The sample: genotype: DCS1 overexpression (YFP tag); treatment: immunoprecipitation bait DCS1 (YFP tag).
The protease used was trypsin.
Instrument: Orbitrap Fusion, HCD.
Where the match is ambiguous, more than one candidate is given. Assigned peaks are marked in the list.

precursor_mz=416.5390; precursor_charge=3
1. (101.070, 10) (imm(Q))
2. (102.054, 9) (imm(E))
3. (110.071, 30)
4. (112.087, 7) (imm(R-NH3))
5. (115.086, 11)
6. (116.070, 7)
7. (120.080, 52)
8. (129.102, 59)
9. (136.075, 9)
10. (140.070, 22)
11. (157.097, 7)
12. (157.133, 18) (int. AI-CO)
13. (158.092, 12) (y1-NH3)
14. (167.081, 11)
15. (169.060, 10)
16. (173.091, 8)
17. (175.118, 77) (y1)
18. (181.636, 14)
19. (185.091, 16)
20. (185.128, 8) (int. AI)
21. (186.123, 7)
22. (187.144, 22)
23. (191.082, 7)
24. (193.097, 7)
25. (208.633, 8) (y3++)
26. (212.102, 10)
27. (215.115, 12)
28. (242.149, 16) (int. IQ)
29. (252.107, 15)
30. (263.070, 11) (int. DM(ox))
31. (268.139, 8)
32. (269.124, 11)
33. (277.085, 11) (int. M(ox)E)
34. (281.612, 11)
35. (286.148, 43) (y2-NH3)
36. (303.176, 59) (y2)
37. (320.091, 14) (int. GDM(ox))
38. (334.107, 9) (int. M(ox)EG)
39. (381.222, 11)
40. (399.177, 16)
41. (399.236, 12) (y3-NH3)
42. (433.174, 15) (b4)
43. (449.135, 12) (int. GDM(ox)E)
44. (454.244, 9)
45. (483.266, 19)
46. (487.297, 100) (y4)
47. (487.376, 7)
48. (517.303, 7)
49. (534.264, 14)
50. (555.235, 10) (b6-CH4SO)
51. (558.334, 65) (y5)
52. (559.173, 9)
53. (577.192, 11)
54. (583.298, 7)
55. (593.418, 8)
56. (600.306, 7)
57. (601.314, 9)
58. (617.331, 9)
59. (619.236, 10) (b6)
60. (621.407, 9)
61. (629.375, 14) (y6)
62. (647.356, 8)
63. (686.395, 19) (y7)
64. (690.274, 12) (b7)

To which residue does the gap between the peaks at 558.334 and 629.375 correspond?
For a gap of 71.041, the match is alanine (A), with residue mass 71.037.

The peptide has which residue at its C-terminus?
Arginine, written R.

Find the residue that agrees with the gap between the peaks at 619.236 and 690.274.
A difference of 71.038 is observed; it matches alanine (A), residue mass 71.037.

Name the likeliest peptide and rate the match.
IGDM(ox)EGAAAIQR
Certainty: 99%

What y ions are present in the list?
y1, y2, y3, y4, y5, y6 and y7.

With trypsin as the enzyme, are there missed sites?
No, none.

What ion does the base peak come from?
It is y4 at m/z 487.297: the last 4 residues (AIQR), charge 1+.

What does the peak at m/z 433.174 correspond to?
m/z 433.174 is labelled b4, which refers to the first 4 residues (IGDM), charge 1+.